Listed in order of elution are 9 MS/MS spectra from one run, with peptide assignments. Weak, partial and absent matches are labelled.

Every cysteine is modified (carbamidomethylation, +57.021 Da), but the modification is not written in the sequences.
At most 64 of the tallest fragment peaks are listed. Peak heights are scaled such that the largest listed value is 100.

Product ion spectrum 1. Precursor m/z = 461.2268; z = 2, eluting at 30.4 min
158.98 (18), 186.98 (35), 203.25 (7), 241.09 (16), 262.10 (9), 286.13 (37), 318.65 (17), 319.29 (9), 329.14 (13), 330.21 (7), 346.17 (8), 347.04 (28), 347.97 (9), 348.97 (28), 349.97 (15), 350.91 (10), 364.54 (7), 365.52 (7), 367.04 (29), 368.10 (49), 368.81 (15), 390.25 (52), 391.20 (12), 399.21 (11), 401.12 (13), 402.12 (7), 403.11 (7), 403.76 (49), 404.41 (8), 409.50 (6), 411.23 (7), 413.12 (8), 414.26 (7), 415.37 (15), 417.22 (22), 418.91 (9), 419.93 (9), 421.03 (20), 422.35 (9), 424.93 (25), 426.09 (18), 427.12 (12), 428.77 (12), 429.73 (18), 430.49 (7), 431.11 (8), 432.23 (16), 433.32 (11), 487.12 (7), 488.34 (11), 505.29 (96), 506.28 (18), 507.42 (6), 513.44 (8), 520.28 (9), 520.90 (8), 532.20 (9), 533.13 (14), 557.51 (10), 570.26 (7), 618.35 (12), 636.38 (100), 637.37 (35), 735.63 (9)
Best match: DAVMN(deam)SRK
Match probability: 98%
Monoisotopic mass: 920.4386 Da | Error: +0.5 ppm | From protein: Elongation factor 2 (eft201, O14460)
Annotated peaks: 186.98 (b2); 286.13 (b3); 318.65 (y5++); 368.10 (y6++); 390.25 (y3); 391.20 (y3 isotope); 399.21 (b4-H2O); 403.76 (y7++); 417.22 (b4); 505.29 (y4); 506.28 (y4 isotope); 532.20 (b5); 618.35 (y5-H2O); 636.38 (y5); 637.37 (y5 isotope)

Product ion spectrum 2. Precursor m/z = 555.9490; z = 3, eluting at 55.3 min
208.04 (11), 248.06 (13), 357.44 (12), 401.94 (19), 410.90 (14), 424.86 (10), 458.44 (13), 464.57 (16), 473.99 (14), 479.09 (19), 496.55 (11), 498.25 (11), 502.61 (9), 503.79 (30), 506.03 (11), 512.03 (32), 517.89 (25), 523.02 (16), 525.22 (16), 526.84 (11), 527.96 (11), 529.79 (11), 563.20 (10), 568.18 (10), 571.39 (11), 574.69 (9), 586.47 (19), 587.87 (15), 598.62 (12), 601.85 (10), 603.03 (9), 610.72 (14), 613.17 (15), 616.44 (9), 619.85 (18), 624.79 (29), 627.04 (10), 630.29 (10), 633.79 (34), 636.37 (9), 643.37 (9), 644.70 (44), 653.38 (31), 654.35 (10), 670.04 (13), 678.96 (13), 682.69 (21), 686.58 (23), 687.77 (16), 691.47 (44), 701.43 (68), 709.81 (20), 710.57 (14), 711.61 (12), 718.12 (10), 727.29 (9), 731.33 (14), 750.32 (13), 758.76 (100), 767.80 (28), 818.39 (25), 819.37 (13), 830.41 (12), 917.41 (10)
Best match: (ac)-DKDGKYVSKELIDN
Match probability: 55%
Annotated peaks: 248.06 (y2); 424.86 (b7++); 512.03 (b13+++); 633.79 (y11++); 653.38 (b11++); 709.81 (b12++); 731.33 (y6 or b6-H2O); 818.39 (y7); 819.37 (y7 isotope); 917.41 (y8)

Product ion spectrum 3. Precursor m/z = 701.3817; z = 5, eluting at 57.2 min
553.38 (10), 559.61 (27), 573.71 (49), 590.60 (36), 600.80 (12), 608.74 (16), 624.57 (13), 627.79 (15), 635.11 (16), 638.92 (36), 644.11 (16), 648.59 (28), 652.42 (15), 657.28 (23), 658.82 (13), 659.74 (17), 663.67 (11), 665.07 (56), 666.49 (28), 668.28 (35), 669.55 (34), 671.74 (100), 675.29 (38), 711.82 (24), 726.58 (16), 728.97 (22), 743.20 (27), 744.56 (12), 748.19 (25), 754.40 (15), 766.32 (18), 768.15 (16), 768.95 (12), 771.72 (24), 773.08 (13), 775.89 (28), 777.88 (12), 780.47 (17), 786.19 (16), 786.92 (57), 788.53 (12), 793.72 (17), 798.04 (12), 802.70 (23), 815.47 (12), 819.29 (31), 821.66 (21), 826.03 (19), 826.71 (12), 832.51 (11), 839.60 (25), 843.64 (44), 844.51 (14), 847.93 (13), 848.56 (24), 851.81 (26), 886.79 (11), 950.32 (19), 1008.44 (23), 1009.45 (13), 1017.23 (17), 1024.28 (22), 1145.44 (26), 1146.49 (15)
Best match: DNWWLRHHPKVLGMQFKKSAKRPEKSNAI selected as M+1
Match probability: 70%
Alternatives: DN(deam)WWLRHHPKVLGMQFKKSAKRPEKSNAI (15%)
Either deamidation, or the instrument picked a heavier isotope.
From protein: Bifunctional purine biosynthesis protein ade10 (ade10, O74928)
Annotated peaks under the best match: 573.71 (b8++); 665.07 (y12++); 802.70 (y14++); 950.32 (b15++); 1008.44 (b7); 1009.45 (b7 isotope); 1017.23 (y18++); 1145.44 (b8); 1146.49 (b8 isotope)

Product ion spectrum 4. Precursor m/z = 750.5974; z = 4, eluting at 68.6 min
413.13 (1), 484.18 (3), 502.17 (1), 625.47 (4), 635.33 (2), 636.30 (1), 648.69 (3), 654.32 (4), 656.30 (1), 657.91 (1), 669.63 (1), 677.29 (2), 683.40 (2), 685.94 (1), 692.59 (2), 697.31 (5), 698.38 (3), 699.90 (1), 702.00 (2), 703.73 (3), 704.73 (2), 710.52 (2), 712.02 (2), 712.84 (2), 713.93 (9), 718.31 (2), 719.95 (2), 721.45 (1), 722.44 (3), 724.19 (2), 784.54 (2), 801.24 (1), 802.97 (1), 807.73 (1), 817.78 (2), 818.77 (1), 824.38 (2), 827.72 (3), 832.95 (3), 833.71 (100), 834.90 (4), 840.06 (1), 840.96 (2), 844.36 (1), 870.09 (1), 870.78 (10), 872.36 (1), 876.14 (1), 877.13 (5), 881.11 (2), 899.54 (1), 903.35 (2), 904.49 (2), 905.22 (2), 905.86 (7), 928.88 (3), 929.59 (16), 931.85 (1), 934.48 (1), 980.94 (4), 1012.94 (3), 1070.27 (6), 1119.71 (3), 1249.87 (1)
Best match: DVASEPYVN(deam)GVQSQEHLPSAKEEGHYQ
Match probability: 45%
Alternatives: DVASEPYVNGVQSQ(deam)EHLPSAKEEGHYQ (35%); DVASEPYVNGVQ(deam)SQEHLPSAKEEGHYQ (10%); DVASEPYVNGVQSQEHLPSAKEEGHYQ(deam) (5%)
Same sequence; the site is what is uncertain.
From protein: Putative G3BP-like protein (nxt3, O94260)
Annotated peaks under the best match: 484.18 (b5-H2O); 713.93 (y19+++); 833.71 (y22+++); 870.78 (y15++ or y23-H2O+++); 929.59 (y25+++); 1070.27 (y19++)

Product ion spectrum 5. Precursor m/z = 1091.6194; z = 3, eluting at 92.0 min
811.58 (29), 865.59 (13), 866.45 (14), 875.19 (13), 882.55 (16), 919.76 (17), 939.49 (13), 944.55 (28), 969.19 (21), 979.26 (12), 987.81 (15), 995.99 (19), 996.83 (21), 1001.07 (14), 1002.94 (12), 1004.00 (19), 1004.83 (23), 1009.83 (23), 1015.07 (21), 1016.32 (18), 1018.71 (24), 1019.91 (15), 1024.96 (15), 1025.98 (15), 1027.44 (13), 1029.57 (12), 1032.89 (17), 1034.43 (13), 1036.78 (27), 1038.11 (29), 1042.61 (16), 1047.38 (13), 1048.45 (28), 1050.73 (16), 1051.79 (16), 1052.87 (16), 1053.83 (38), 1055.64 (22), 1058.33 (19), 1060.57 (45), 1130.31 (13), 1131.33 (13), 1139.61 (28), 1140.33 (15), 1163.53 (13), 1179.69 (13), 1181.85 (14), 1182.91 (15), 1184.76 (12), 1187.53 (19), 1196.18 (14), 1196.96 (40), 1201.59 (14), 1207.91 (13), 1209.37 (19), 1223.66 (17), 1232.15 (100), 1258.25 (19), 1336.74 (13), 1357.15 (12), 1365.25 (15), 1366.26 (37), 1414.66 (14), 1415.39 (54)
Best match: none found

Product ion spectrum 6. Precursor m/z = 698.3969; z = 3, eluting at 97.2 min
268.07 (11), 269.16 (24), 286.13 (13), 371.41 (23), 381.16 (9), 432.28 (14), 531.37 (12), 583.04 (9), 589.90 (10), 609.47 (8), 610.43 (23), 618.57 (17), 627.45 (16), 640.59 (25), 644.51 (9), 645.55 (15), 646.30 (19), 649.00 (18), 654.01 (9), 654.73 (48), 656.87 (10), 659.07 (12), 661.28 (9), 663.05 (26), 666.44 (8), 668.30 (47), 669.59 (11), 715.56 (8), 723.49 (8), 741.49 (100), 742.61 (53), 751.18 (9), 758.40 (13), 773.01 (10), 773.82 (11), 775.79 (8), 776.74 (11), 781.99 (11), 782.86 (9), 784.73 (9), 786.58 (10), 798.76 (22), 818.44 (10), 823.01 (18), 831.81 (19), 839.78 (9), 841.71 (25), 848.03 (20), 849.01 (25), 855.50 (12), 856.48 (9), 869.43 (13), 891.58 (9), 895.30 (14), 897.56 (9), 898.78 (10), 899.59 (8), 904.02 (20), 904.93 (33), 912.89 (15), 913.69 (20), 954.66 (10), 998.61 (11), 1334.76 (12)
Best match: (ac)-DQIVKRELATGVPIVYHL
Match probability: 80%
Annotated peaks: 268.07 (b2-H2O); 269.16 (y2); 286.13 (b2); 371.41 (y6++ or a3); 381.16 (b3-H2O); 432.28 (y3); 531.37 (y4); 589.90 (b10-H2O++); 618.57 (b11-H2O++); 627.45 (b11++); 644.51 (y5); 646.30 (y17+++); 654.73 (b17+++); 668.30 (b12-H2O++ or b12-NH3++); 723.49 (y6-H2O); 741.49 (y6); 742.61 (y6 isotope); 773.01 (b14-H2O++); 781.99 (b14++); 798.76 (y14++); 831.81 (b15++); 848.03 (y15++); 897.56 (y8); 904.93 (y16++); 998.61 (y9)

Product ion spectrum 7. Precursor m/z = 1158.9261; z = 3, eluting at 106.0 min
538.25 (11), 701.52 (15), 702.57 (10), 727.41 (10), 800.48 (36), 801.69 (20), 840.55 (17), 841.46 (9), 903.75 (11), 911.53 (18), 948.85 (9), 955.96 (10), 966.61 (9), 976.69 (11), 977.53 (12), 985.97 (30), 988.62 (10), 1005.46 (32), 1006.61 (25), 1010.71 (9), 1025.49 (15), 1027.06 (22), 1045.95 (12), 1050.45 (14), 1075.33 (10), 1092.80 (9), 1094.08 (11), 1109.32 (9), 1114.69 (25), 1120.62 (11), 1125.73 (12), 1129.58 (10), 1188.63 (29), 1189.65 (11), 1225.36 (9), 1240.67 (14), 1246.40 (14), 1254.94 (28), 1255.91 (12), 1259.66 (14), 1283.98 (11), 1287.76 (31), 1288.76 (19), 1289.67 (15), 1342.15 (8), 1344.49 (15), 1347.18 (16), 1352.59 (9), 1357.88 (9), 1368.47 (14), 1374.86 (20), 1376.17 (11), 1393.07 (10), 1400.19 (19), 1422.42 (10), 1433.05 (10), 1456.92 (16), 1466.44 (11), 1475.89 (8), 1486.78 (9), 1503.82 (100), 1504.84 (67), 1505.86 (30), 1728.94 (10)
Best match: DQVREVLANYVSEPQKLGCYSAPKQ(deam)AIYVF selected as M+1
Match probability: 55%
Alternatives: DQVREVLANYVSEPQKLGCYSAPKQAIYVF selected as M+2 (35%)
Either deamidation, or the instrument picked a heavier isotope.
From protein: Aspartate-semialdehyde dehydrogenase (hom2, P78780)
Annotated peaks under the best match: 727.41 (b6); 840.55 (b7); 841.46 (b7 isotope); 911.53 (b8); 966.61 (y8); 976.69 (b17-H2O++); 985.97 (y17++ or b17++); 1005.46 (b18-H2O++ or b18-NH3++); 1025.49 (b9); 1094.08 (y19++ or b19++); 1120.62 (y29+++); 1188.63 (b10); 1189.65 (b10 isotope); 1225.36 (y21++); 1254.94 (b22++); 1287.76 (y11 or b11); 1486.78 (b13-NH3 or y13-H2O); 1503.82 (b13); 1504.84 (y13); 1505.86 (y13 isotope); 1728.94 (b15)

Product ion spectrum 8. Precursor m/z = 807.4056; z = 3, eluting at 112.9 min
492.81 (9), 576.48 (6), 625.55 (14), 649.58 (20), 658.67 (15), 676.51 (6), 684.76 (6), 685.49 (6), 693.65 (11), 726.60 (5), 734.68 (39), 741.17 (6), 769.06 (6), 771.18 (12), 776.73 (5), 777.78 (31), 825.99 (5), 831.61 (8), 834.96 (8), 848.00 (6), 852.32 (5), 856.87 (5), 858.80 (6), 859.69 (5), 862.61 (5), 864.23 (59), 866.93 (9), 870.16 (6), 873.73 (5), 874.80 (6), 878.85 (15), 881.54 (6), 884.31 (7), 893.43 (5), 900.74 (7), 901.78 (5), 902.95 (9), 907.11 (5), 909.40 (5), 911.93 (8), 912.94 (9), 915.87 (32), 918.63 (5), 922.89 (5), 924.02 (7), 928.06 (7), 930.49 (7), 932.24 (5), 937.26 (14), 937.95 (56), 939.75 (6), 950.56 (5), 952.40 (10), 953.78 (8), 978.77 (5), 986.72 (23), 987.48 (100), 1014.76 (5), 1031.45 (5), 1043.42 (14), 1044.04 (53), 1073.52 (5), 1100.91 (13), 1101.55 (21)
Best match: DMIQRRALPTDAVQ(deam)MFVLDEA
Match probability: 45%
Alternatives: DMIQ(deam)RRALPTDAVQMFVLDEA (25%); DMIQR(cit)RALPTDAVQMFVLDEA (5%); DMIQRR(cit)ALPTDAVQMFVLDEA (5%)
Same sequence; the site is what is uncertain.
From protein: ATP-dependent RNA helicase eIF4A (tif1, P47943)
Annotated peaks under the best match: 492.81 (b8++); 649.58 (b11++); 658.67 (b17+++); 734.68 (b13++); 777.78 (b20+++); 864.23 (b15++); 937.95 (b16++); 987.48 (b17++); 1044.04 (b18++); 1101.55 (b19++)

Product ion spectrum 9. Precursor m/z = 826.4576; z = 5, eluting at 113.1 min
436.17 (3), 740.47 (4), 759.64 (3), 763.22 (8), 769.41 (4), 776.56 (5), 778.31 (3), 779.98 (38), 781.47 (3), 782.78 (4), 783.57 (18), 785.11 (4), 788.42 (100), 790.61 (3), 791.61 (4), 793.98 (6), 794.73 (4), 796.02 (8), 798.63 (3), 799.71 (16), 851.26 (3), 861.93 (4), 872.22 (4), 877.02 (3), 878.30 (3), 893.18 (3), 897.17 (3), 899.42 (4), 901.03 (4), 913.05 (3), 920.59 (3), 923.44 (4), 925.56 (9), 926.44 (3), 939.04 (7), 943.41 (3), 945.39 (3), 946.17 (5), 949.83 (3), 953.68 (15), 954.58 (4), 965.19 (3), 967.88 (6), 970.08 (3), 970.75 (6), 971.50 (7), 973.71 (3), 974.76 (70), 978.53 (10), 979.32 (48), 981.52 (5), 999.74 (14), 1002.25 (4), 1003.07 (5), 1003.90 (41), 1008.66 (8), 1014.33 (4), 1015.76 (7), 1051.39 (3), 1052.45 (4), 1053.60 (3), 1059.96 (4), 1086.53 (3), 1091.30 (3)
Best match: DRFHAIMVDNGLLRLNEAEIVRETLNKHLGIQLTVV selected as M+1
Match probability: 55%
Annotated peaks: 740.47 (b6); 979.32 (y9)

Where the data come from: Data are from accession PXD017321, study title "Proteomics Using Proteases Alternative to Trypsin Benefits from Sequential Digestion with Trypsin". The sample analysed here came from Schizosaccharomyces pombe OY26. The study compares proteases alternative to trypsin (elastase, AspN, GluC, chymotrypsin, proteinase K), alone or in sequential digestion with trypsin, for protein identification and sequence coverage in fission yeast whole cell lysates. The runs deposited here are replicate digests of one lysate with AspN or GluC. Proteins were digested with Asp-N. Spectra were acquired by CID fragmentation; the instrument was LTQ Orbitrap Elite. Low-resolution MS/MS; allow 0.5 m/z on fragment masses.